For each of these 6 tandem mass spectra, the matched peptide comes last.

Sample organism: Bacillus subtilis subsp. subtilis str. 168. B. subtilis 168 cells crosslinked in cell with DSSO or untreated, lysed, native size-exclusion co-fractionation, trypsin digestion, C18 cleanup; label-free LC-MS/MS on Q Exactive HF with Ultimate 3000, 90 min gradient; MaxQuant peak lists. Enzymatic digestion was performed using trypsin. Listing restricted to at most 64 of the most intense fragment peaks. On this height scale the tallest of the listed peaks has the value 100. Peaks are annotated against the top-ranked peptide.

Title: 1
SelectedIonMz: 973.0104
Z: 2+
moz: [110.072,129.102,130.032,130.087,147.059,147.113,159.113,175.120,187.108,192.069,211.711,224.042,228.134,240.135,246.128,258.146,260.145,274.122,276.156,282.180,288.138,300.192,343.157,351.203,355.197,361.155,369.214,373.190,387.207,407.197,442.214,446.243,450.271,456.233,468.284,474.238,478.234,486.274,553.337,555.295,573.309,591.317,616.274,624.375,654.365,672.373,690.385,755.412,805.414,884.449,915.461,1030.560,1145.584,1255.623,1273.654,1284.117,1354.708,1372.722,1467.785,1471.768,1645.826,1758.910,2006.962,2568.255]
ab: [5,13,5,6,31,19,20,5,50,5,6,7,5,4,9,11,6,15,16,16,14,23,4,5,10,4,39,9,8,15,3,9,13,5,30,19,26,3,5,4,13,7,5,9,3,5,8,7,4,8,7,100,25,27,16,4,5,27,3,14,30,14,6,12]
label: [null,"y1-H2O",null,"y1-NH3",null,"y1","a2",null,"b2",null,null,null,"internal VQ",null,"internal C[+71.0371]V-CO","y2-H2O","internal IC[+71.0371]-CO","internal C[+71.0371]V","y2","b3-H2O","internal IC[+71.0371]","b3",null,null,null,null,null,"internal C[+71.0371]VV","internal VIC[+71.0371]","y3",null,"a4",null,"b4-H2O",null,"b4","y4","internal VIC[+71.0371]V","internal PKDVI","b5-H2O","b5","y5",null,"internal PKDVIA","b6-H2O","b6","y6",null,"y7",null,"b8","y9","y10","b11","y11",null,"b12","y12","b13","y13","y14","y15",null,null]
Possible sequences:
#1 SVIC[+71.0371]VVQDPKDVIAMEK - 0.90
Observed mass: 1944.006 Da

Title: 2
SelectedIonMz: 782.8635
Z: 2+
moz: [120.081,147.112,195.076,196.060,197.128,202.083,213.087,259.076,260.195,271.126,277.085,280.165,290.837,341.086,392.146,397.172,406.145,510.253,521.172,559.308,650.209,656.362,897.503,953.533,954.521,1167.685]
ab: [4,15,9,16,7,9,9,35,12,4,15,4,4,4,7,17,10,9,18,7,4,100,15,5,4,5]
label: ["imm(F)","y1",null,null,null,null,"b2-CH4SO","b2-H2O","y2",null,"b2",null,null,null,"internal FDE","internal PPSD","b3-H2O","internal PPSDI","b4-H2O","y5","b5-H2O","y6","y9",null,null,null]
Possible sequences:
#1 EM(+15.99)FDELGAPPSDIK - 0.90
Molecular formula: C68H105N15O25S | Precursor mass error: -0.1 ppm | Backbone bonds with an ion: 6 of 13 | Observed mass: 1563.712 Da | Order not shown by the fragments: E1-M2, F3-E5, L6-A8, P10-D12

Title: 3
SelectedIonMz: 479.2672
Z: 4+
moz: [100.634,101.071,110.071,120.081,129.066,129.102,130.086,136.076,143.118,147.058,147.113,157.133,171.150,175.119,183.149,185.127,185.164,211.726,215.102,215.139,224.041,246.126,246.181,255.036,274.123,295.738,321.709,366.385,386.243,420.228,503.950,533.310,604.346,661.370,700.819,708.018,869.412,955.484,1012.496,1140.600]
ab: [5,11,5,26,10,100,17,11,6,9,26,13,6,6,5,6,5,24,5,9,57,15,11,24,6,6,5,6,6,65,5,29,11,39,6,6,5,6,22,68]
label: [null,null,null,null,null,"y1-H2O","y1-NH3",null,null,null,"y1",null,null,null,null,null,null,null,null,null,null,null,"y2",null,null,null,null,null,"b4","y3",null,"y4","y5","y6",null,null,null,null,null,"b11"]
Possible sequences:
#1 KGSLATVRPDDLGAIC[+71.0371]VK - 0.90
Observed mass: 1913.040 Da

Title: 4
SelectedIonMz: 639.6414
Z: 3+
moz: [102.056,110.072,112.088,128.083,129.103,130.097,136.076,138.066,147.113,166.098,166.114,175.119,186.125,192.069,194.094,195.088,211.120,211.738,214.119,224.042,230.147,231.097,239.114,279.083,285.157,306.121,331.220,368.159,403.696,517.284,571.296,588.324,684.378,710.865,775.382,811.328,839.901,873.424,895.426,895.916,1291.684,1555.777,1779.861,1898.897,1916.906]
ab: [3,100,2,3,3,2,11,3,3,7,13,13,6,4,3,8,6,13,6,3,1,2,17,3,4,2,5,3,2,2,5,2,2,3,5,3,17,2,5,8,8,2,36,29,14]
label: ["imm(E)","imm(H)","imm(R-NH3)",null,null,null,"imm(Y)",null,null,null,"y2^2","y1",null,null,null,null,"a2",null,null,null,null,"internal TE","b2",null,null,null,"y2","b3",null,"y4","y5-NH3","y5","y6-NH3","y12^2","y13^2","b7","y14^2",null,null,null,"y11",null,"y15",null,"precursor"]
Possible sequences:
#1 HTEEEGQYELIAGERR - 0.99
Molecular formula: C80H125N25O30 | Precursor mass error: -0.0 ppm | Backbone bonds with an ion: 10 of 15 | Observed mass: 1915.902 Da | Order not shown by the fragments: G6-Q7, Y8-I11, G13-E14

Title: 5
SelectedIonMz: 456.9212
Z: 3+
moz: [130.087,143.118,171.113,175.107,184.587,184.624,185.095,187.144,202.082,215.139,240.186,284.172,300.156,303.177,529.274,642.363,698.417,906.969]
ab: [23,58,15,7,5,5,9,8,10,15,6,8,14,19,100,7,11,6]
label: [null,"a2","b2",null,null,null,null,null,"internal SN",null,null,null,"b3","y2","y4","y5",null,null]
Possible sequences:
#1 GIEISNLLPEQR - 0.90
Molecular formula: C59H101N17O20 | Precursor mass error: +0.7 ppm | Backbone bonds with an ion: 5 of 11 | Observed mass: 1367.742 Da | Order not shown by the fragments: G1-I2, I4-L7, P9-E10, Q11-R12

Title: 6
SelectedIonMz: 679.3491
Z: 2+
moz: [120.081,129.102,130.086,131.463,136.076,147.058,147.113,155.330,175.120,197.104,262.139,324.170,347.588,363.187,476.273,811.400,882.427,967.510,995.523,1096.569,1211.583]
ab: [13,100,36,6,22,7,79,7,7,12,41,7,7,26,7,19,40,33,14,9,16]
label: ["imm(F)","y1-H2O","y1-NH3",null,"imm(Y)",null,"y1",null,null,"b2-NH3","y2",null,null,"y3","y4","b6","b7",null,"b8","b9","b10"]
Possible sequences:
#1 GRIFC[+71.0371]YALTDK - 0.90
Observed mass: 1356.684 Da